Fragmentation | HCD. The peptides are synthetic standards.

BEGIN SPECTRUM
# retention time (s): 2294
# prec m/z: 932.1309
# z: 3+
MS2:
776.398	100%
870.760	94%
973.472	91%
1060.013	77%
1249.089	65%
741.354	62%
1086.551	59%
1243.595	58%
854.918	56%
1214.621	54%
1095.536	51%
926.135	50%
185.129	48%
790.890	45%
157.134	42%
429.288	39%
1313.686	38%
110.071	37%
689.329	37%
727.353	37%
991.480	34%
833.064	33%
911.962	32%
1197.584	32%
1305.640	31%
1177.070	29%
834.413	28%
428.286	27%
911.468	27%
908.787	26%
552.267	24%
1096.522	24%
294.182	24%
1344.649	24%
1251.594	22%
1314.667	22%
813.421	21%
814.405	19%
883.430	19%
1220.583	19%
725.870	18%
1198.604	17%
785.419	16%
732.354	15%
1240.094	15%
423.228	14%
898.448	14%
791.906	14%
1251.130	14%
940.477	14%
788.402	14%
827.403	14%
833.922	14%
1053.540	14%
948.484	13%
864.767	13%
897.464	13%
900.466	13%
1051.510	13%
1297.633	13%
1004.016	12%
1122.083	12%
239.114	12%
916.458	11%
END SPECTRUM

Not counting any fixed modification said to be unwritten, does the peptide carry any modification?
Negative.

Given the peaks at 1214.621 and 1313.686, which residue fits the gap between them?
Gap 99.065: valine (V), residue mass 99.068.

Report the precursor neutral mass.
2793.371 Da = 3 × (m/z − 1.00728).

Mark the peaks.
110.071 imm. H | 157.134 a2 | 185.129 b2 | 239.114 internal-TH | 294.182 y2 | 423.228 y3 | 552.267 y4 | 689.329 y5 | 725.870 y12²⁺ | 732.354 b14-H2O²⁺ | 741.354 b14²⁺ | 776.398 y13²⁺ | 788.402 y6 | 790.890 b15²⁺ | 813.421 b8 | 833.064 y22³⁺ | 833.922 y14²⁺ | 854.918 b16²⁺ | 870.760 y23³⁺ | 898.448 y15²⁺ | 900.466 b9 | 911.468 b17²⁺ | 911.962 b17²⁺ M+1 | 916.458 y7 | 926.135 parent-H2O³⁺ | 973.472 y8 | 991.480 y17²⁺ | 1004.016 b19²⁺ | 1051.510 y18-NH3²⁺ | 1053.540 b20²⁺ | 1060.013 y18²⁺ | 1086.551 y9 | 1095.536 y19²⁺ | 1122.083 b21²⁺ | 1177.070 y20²⁺ | 1197.584 y10-NH3 | 1214.621 y10 | 1220.583 y21²⁺ | 1240.094 y22-H2O²⁺ | 1243.595 b12 | 1249.089 y22²⁺ | 1251.130 b23²⁺ | 1305.640 y23²⁺ | 1313.686 y11 | 1344.649 b13

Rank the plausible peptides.
  ALLGSYAHSVEDTHVQIGQVHEEFK (0.99)